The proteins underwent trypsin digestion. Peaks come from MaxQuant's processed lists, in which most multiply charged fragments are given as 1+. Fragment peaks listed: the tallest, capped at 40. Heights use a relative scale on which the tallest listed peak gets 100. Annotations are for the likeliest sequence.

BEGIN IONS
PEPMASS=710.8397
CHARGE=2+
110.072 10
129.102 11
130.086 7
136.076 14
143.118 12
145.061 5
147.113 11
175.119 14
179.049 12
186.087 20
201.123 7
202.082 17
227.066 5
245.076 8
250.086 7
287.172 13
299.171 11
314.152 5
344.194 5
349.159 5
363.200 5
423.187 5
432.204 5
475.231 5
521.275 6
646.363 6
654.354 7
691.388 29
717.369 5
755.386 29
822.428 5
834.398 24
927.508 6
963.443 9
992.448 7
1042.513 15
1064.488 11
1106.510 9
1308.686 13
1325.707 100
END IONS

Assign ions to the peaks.
691.388 = y6-CH4SO; 755.386 = y6; 202.082 = b3; 1042.513 = y9-CH4SO; 136.076 = imm. Y; 129.102 = y1-H2O; 147.113 = y1; 110.072 = imm. H; 1106.510 = y9; 130.086 = y1-NH3; 521.275 = y4; 822.428 = y7-CH4SO; 145.061 = b2; 349.159 = internal PHN

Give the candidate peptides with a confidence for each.
SGGIGYMPHNM(ox)IK
Match confidence: 99%
Alternatives: none in contention

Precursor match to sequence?
Expected m/z 710.8392; deviation +0.7 ppm.

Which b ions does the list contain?
b2 and b3.

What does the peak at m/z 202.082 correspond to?
For m/z 202.082, the assignment is b3: the first 3 residues (SGG), charge 1+.

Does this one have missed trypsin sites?
The peptide contains none.